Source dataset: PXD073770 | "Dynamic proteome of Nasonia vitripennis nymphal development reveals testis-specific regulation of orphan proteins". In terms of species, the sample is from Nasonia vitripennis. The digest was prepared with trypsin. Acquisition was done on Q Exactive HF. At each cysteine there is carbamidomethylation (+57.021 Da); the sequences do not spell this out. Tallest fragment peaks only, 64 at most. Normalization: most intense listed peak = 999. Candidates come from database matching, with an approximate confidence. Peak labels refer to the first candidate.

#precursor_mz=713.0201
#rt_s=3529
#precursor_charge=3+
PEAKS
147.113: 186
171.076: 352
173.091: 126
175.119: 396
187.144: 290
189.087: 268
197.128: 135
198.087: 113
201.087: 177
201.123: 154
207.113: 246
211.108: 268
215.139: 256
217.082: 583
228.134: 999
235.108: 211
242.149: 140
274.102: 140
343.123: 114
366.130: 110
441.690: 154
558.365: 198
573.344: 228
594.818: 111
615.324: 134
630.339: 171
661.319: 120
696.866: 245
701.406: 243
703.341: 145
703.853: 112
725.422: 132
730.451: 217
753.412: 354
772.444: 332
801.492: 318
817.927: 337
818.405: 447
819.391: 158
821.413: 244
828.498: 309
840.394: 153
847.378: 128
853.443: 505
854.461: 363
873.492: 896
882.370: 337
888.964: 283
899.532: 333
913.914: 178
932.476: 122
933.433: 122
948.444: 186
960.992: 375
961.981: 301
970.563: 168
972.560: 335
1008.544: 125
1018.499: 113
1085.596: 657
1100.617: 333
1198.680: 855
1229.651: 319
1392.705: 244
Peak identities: 175.119: y1 | 573.344: y5 | 701.406: y6 | 772.444: y7 | 873.492: y8 | 972.560: y9 | 1100.617: y10 | 1229.651: y11 | 615.324: y11^2+ | 1392.705: y12 | 696.866: y12^2+ | 753.412: y13^2+ | 817.927: y14^2+ | 853.443: y15^2+ | 888.964: y16^2+ | 932.476: y17^2+ | 960.992: y18^2+ | 1018.499: y19^2+ | 217.082: b2 | 274.102: b3 | 343.123: b4-H2O | 189.087: a2
Plausible peptides:
1. TDGSAAELYEQVTAQGNKVR | 0.99
PTMs: none
Theoretical neutral mass: 2136.0447 Da
Matched intensity: 40%
Taxon: Nasonia vitripennis
Measured neutral mass: 2136.038 Da
Another precursor seems to contribute: VQIDAANGVGALAVK, charge 2, m/z 713.41; its peaks: 147.113: y1 | 228.134: b2 | 828.498: y9 | 899.532: y10 | 970.563: y11 | 1085.596: y12 | 1198.680: y13